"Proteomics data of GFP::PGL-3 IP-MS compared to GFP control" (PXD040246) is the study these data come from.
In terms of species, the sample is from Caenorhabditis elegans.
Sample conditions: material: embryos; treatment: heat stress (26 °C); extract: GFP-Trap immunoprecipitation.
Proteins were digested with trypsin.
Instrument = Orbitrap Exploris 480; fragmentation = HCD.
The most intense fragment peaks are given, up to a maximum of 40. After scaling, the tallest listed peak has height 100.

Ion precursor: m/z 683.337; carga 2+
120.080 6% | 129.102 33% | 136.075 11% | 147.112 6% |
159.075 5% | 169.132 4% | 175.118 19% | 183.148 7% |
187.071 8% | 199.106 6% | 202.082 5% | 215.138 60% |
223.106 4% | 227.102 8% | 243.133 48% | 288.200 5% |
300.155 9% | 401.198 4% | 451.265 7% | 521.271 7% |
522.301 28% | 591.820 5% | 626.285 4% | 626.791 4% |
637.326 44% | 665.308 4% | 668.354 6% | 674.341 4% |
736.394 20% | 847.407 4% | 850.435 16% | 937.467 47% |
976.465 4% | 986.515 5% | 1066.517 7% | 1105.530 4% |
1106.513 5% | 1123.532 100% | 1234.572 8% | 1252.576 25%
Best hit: IEGESNVDAYIR
Certainty: 0.99
PTMs: none; Matched intensity: 80%; Backbone bonds with an ion: 11 of 11; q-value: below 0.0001; Neutral mass: 1364.659 Da; Residues whose order the peaks leave open: none
Peak labels: 136.075 immonium Y | 159.075 int. EG-CO | 175.118 y(1) | 187.071 int. EG | 202.082 int. SN | 215.138 a(2) | 243.133 b(2) | 288.200 y(2) | 300.155 b(3) | 451.265 y(3) | 522.301 y(4) | 626.791 y(11)^2+ | 637.326 y(5) | 736.394 y(6) | 850.435 y(7) | 937.467 y(8) | 1066.517 y(9) | 1105.530 y(10)-H2O | 1106.513 y(10)-NH3 | 1123.532 y(10) | 1234.572 y(11)-H2O | 1252.576 y(11)